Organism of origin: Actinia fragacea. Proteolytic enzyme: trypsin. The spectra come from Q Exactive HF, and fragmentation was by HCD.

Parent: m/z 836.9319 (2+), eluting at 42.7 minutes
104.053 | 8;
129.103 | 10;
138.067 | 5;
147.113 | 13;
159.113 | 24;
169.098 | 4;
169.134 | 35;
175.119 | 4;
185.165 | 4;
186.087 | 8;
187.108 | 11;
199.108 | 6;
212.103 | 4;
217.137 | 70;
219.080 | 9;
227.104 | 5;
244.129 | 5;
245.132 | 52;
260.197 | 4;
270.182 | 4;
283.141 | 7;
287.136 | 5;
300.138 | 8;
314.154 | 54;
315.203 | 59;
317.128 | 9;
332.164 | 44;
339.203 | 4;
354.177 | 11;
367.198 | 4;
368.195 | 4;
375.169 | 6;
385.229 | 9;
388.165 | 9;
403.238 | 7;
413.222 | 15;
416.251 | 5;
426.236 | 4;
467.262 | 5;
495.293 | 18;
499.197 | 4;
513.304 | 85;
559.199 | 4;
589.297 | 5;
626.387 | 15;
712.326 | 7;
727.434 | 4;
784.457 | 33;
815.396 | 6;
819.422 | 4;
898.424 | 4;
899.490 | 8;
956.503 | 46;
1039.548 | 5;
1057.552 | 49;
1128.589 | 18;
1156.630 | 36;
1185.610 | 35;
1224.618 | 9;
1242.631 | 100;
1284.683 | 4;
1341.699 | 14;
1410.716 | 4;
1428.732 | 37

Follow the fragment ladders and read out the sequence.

The neutral mass calculated from the precursor m/z 836.9319 and charge 2+ is 1671.849 Da.

With water plus a proton (19.018) as the starting point, the y ladder from the C-terminus reads:
y1 147.113: +128.095 = K
y3 315.203: +168.090 = possibly A + P (order not shown)
y4 416.251: +101.048 = T
y5 513.304: +97.053 = P
y6 626.387: +113.083 = L/I
y7 727.434: +101.047 = T
y8 784.457: +57.023 = G
y9 899.490: +115.033 = D
y10 956.503: +57.013 = G
y11 1057.552: +101.049 = T
y12 1128.589: +71.037 = A
y13 1185.610: +57.021 = G
y14 1242.631: +57.021 = G
y15 1341.699: +99.068 = V
y16 1428.732: +87.033 = S
Interval from the last y ion to the full peptide (MH+): 244.12 = possibly F + P, or L/I + M (order not shown)

Reading from the N-terminal end, the b series starts at a proton (1.007):
b2 245.132: +244.125 = possibly F + P, or L/I + M (order not shown)
b3 332.164: +87.032 = S

Sequence with mass gaps: [244.125 Da]SVGGATGDGTLPT[168.090 Da]K. Any L could be I.

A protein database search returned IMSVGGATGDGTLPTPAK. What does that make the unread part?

244.125: IM, 244.125 by calculation
168.090: PA, 168.090 by calculation
The whole peptide comes to 1671.850 Da, against 1671.849 measured.

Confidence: confident, 99%
Explained peaks: 1242.631 y14 | 513.304 y5 | 217.137 a2 | 315.203 y3 | 314.154 b3-H2O | 245.132 b2 | 1057.552 y11 | 956.503 y10 | 332.164 b3 | 1428.732 y16 | 1185.610 y13 | 784.457 y8 | 159.113 internal-SV-CO | 1128.589 y12 | 495.293 y5-H2O | 413.222 b4-H2O | 626.387 y6 | 1341.699 y15 | 147.113 y1 | 187.108 internal-SV | 129.103 y1-H2O | 1224.618 y14-H2O | 219.080 internal-MS | 186.087 internal-GGA | 899.490 y9 | 104.053 M immonium | 375.169 internal-MSVG | 199.108 internal-PT | 244.129 internal-SVG | 416.251 y4 | 1039.548 y11-H2O | 287.136 internal-GGAT | 727.434 y7 | 169.098 internal-PA | 1410.716 y16-H2O | 367.198 internal-PTPA